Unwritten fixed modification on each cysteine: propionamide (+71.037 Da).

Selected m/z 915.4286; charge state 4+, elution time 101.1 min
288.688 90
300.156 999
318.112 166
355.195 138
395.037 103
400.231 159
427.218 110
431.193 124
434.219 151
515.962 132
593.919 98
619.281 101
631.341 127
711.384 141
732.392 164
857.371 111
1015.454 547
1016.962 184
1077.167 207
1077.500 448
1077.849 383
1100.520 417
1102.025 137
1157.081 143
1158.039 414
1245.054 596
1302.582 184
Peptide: IGEMPLTDSILCDGLTDAFHNCHMGITAENVAK, highly likely
Formula: C155H248N42O52S4
Error: -2.3 ppm
Share of listed intensity explained: 56%
Cleavages seen: 8 of 32
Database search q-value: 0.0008
Species: Homo sapiens
Neutral mass: 3657.685 Da
Residues whose order the peaks leave open: I1-E3, P5-D13, G14-L15, T16-N21, H23-I26, A28-K33
Assigned peaks: {"300.16": "b3", "318.11": "internal GEM", "427.22": "internal PLTD", "431.19": "b4", "631.34": "y6", "732.39": "y7", "1015.45": "y18++", "1100.52": "y20++", "1158.04": "b21++", "1245.05": "b22++"}

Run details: The sample derives from Homo sapiens. Sample conditions: material: brain tissue, Brodmann area 39; extract: sarkosyl-insoluble fraction; clinical group: progressive supranuclear palsy. Proteins were cut into peptides with trypsin. Peptides were fragmented with HCD and the spectra were recorded on Q Exactive HF.